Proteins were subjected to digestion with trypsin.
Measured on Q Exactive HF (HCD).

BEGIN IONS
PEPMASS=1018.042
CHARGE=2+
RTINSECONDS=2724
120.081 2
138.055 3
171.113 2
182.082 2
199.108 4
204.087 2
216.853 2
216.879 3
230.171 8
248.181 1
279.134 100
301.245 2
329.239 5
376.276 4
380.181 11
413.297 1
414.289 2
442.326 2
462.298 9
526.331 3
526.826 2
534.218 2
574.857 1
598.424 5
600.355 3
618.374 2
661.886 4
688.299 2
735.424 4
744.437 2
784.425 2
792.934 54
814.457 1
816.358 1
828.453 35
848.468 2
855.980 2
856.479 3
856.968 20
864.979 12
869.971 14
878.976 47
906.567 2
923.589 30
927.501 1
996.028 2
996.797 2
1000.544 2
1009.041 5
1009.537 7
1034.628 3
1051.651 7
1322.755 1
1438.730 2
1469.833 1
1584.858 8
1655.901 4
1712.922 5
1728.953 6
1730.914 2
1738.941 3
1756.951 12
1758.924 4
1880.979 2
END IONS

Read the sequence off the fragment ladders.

Charge 2+ and m/z 1018.042 put the neutral mass of the precursor at 2034.069 Da.

y ladder (C-terminus first), start = water + proton (19.018):
y1 182.082: +163.064 = Y
y2 279.134: +97.052 = P
y3 380.181: +101.047 = T
Going from the last y ion to the whole peptide (MH+): 1654.90 = residues left unassigned

b series from the N-terminal end, starting value H+ (1.007):
b1 329.239: +328.232 = V with the terminal +229.16
b2 442.326: +113.087 = L/I
b3 598.424: +156.098 = R
b ion 923.589: +325.165 = residues left unassigned
b ion 1051.651: +128.062 = Q
b ion 1322.755: +271.104 = residues left unassigned
b ion 1469.833: +147.078 = F
b ion 1584.858: +115.025 = D
b ion 1655.901: +71.043 = A
b ion 1756.951: +101.050 = T
Gap from the last b ion to MH+ - H2O: 260.12 = a gap consistent with L/I + M(+15.99), or P + Y

Reading, N- to C-terminus: (+229.16)-VLR<325.165>Q<271.104>FDATPY (unresolved stretches are given as masses). Mass does not tell L from I, so L stands for either.

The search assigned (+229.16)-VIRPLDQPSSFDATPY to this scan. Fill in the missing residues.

325.165: PLD, 325.164 by calculation
271.104: PSS, 271.117 by calculation
Calculated mass 2034.062 Da; observed 2034.069 Da.

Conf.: confident, 99%
Ions assigned: {"120.081": "imm. F", "171.113": "TP-CO internal", "182.082": "y1", "199.108": "TP internal", "230.171": "intact tag", "279.134": "y2", "301.245": "a1", "329.239": "b1", "380.181": "y3", "442.326": "b2", "534.218": "PSSFD internal", "574.857": "b8²⁺", "598.424": "b3", "618.374": "b9²⁺", "661.886": "b10²⁺", "735.424": "b11²⁺", "784.425": "b12-NH3²⁺", "792.934": "b12²⁺", "828.453": "b13²⁺", "869.971": "b14-H2O²⁺", "878.976": "b14²⁺", "906.567": "b6-NH3", "923.589": "b6", "927.501": "b15²⁺", "1009.041": "prec-H2O²⁺", "1009.537": "prec-NH3²⁺", "1034.628": "b7-NH3", "1051.651": "b7", "1322.755": "b10", "1469.833": "b11", "1584.858": "b12", "1655.901": "b13", "1728.953": "a14", "1738.941": "b14-H2O", "1756.951": "b14"}